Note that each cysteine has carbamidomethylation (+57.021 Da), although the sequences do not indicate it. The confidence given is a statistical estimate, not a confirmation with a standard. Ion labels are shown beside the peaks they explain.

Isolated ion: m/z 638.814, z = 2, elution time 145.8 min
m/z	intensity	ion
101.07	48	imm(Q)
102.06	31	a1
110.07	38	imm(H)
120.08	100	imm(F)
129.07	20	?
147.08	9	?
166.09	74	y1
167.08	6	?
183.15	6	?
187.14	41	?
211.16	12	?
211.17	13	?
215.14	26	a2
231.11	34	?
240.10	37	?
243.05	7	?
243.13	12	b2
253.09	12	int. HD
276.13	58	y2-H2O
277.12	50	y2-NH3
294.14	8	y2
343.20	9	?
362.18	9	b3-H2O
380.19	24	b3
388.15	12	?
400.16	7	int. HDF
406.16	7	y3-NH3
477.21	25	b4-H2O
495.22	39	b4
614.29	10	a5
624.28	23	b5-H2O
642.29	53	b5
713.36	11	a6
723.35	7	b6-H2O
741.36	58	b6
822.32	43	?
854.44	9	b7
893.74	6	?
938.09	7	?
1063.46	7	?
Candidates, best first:
1. EIHDFVLEQF (confidence 0.99)
Monoisotopic mass: 1275.6136 Da
Matched intensity: 73%
Backbone bonds with an ion: 8 of 9
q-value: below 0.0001
Protein: Phosphatidylinositol 4-kinase alpha (PI4KA, P42356)
Location: 398-407
Organism: Homo sapiens
Observed mass: 1275.613 Da
Specificity: one end was not made by the enzyme
Residues whose order the peaks leave open: E1-I2

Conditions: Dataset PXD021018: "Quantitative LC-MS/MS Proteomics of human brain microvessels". Sample origin: Homo sapiens. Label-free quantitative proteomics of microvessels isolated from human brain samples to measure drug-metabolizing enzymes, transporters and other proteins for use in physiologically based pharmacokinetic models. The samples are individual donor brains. Sample conditions: material: brain microvessels; extract: tryptic peptides (FASP). The protease here was trypsin. The fragmentation method was HCD, and the measurements were made on Q Exactive HF.